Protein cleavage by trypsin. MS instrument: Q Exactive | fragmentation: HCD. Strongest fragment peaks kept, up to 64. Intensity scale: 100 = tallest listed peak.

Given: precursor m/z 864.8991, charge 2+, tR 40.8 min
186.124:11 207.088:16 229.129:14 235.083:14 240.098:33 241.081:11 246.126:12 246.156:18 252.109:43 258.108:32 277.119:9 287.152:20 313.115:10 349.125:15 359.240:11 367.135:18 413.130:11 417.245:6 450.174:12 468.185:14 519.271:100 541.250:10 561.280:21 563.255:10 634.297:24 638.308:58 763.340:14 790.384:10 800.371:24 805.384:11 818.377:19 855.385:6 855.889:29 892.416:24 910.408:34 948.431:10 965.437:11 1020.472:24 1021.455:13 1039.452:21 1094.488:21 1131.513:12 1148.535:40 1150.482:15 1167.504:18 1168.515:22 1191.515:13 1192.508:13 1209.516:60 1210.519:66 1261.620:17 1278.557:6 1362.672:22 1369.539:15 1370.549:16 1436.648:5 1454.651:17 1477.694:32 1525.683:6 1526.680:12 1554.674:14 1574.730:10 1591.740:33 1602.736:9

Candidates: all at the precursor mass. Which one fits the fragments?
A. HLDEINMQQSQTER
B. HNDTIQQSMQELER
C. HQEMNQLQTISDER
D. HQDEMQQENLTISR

Best fit: B
Ion types: b and y; matched: 2 for A, 13 for B, 2 for C and 2 for D.

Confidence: 0.99
Marked peaks: 235.083: b2-NH3; 252.109: b2; 349.125: b3-H2O; 367.135: b3; 417.245: y3; 450.174: b4-H2O; 468.185: b4; 563.255: b5-H2O; 805.384: y6; 855.889: prec-H2O++; 892.416: y7; 1020.472: y8; 1131.513: y9-NH3; 1148.535: y9; 1261.620: y10; 1362.672: y11; 1477.694: y12; 1526.680: a13; 1554.674: b13; 1574.730: y13-NH3; 1591.740: y13
Probable second peptide in the scan: EQFRQEFEDC[Carbamidomethyl]IAR/2 at m/z 864.39, with 246.156: y2; 258.108: b2; 359.240: y3; 519.271: y4; 561.280: b4; 634.297: y5; 763.340: y6; 818.377: b6; 910.408: y7; 1039.452: y8; 1094.488: b8; 1167.504: y9; 1209.516: b9; 1369.539: b10